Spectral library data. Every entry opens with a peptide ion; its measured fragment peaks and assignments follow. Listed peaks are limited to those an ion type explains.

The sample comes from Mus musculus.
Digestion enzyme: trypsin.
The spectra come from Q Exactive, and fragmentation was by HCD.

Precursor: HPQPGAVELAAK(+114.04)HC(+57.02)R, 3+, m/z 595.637
856.421 | 42 [y6]
785.375 | 27 [y5]
714.345 | 30 [y4]
711.863 | 100 [y12²⁺]
589.967 | 32 [precursor-NH3³⁺]
589.639 | 25 [precursor-H2O³⁺]
335.150 | 24 [y2]
235.118 | 37 [b2]
226.118 | 24 [int. PQ]
175.119 | 24 [y1]
Confidence: 99%